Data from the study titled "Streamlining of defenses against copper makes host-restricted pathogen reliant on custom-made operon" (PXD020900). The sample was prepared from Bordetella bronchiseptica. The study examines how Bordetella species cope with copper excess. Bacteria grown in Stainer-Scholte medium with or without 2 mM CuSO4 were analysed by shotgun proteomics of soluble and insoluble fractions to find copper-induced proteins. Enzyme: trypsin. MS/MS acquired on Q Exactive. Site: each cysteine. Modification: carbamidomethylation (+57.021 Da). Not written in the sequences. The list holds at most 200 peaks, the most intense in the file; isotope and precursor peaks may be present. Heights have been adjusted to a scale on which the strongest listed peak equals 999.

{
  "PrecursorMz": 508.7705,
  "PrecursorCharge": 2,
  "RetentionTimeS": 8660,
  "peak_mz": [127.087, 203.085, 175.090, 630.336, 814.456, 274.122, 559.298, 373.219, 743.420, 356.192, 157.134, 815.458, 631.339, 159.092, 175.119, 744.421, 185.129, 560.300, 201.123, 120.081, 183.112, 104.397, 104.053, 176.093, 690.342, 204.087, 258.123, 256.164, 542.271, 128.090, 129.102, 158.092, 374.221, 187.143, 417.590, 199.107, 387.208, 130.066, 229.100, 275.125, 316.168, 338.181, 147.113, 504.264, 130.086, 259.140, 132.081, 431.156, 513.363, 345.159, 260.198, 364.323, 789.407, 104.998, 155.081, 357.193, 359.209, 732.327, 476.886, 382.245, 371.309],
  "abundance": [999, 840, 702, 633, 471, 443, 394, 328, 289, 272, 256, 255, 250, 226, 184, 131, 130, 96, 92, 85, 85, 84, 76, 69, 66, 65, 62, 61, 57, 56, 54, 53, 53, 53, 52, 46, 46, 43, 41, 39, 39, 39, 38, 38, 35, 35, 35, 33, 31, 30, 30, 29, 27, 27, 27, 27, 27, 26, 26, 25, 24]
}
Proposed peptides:
1. AMAIAWPTR (0.99)
Mods: none | Chemical formula: C46H73N13O11S | Theoretical neutral mass: 1015.5273 Da | Bonds covered: 6 of 8 | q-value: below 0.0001 | Species: Bordetella bronchiseptica | Precursor neutral mass: 1015.526 Da
Fragment matches:
| m/z | ion |
|---|---|
| 175.119 | y1+ |
| 373.219 | y3+ |
| 559.298 | y4+ |
| 630.336 | y5+ |
| 743.420 | y6+ |
| 814.456 | y7+ |
| 203.085 | b2+ |
| 274.122 | b3+ |
| 387.208 | b4+ |
| 158.092 | y1-NH3+ |
| 259.140 | y2-NH3+ |
| 356.192 | y3-NH3+ |
| 542.271 | y4-NH3+ |
| 175.090 | a2+ |
| 359.209 | a4+ |
| 157.134 | AI-CO internal |
| 185.129 | AI internal |
| 199.107 | PT internal |
| 256.164 | AIA internal |
| 258.123 | AW internal |
| 316.168 | MAI internal |
| 104.053 | imm. M |
| 159.092 | imm. W |
| 176.093 | a2+ isotope |
| 204.087 | b2+ isotope |
| 275.125 | b3+ isotope |
| 357.193 | y3-NH3+ isotope |
| 374.221 | y3+ isotope |
| 560.300 | y4+ isotope |
| 631.339 | y5+ isotope |
| 744.421 | y6+ isotope |
| 815.458 | y7+ isotope |